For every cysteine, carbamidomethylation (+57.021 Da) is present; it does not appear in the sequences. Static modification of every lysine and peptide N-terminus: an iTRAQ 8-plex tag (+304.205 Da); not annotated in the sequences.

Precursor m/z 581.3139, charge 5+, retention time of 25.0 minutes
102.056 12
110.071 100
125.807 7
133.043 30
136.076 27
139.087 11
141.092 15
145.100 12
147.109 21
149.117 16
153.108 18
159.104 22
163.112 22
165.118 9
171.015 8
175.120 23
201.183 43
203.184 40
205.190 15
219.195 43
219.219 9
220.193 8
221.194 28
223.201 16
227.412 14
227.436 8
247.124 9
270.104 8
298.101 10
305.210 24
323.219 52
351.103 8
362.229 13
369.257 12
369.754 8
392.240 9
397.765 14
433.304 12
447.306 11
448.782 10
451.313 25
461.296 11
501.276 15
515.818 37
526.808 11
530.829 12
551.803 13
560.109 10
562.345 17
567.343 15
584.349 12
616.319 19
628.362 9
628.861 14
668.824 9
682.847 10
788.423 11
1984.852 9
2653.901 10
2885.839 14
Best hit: KGVTECYECHPKPTQR, firm
Theoretical neutral mass: 2901.5357 Da
Mass error: -0.9 ppm
Intensity explained: 33%
Bond coverage: 9 of 15
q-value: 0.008
Order taken from the database: T4-E5, C6-E8, P11-K12, P13-Q15
Explained peaks: 110.07 -> immonium H | 515.82 -> y6^2+ | 133.04 -> immonium C(cam) | 136.08 -> immonium Y | 305.21 -> cleaved tag | 175.12 -> y1 | 562.35 -> b5^2+ | 501.28 -> y4 | 397.77 -> b2^2+ | 584.35 -> y7^2+ | 369.26 -> b1^2+ | 102.06 -> immonium E | 447.31 -> b3^2+ | 788.42 -> b8^2+

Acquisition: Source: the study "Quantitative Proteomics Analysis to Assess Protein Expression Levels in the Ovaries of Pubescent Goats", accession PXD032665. The biological source of the sample is Capra hircus. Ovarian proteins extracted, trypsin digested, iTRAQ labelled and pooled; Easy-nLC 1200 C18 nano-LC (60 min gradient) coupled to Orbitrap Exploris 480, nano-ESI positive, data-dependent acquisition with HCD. Experimental condition: strain: Anhui white goat; material: ovary; itraq mix: prepubertal and pubertal ovaries. Cleaved with trypsin.